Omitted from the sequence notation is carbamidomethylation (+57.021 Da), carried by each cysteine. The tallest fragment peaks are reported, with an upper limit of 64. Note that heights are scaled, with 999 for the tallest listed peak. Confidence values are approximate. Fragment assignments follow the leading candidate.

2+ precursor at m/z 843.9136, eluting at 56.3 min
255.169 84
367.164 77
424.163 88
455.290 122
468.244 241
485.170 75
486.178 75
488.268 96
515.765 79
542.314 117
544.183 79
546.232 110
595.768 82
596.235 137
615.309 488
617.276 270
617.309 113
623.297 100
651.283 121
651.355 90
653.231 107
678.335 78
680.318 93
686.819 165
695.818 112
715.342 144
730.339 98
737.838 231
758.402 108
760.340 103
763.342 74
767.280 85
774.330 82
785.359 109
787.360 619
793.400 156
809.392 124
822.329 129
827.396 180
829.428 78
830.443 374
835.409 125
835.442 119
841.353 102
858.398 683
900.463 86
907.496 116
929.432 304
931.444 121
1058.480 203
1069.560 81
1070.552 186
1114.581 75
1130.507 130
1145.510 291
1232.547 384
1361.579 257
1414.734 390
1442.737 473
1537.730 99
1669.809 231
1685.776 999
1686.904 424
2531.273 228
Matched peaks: {"y8+": 858.398, "y7+": 787.360, "y5+": 615.309, "y12+": 1232.547, "y9+": 929.432, "y11+": 1145.510, "y13+": 1361.579, "y4+": 468.244, "y14++": 737.838, "y10+": 1058.480, "precursor-NH3++": 835.409, "b4+": 455.290, "b5+": 542.314, "b7+": 758.402, "y6+": 730.339, "b9+": 900.463, "b8+": 829.428}
Candidate peptides:
- VLIESSEAAGDFGTYK, 99%
Mods: none; Formula: C75H115N17O27; Calculated monoisotopic mass: 1685.8148 Da; Precursor mass error: -1.3 ppm; Explained intensity: 37%; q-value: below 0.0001; Neutral mass: 1685.813 Da; Order taken from the database: V1-L2, G13-K16

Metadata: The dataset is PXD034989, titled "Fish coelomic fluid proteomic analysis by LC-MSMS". The proteins were cleaved with trypsin. MS/MS acquired on timsTOF Pro.